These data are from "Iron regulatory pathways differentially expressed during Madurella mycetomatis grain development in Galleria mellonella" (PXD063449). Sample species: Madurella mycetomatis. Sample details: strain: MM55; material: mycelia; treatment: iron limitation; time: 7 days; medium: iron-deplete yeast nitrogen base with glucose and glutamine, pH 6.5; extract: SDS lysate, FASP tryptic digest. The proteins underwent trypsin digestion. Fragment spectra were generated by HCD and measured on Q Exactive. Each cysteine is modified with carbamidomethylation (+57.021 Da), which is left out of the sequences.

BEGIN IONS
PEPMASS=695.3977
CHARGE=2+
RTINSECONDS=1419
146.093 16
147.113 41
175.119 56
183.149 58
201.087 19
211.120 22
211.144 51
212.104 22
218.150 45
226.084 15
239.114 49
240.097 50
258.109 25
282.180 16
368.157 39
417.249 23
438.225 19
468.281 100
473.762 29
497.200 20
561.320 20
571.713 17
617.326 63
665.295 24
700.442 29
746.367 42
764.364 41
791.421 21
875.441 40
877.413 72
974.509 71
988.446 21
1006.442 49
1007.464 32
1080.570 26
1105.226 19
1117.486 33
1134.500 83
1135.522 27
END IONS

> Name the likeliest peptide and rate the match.
PLVGGHEGAGVVVAK
ID confidence: 99%
Lower-ranked matches: n/a

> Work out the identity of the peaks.
y1 (147.11), y2 (218.15), y8 (700.44), y12 (1080.57), b2 (211.14), b6 (561.32), b10 (875.44), b10++ (438.23), b11 (974.51), a2 (183.15), int(EGA-H2O) (240.10), int(EGA) (258.11)

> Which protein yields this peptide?
alcohol dehydrogenase (MMYC01_200737, A0A175WGF1), residues 65 to 79.

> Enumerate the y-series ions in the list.
y1, y2, y8 and y12.

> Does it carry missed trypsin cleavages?
Count: 0.

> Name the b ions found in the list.
b2, b6, b10 and b11.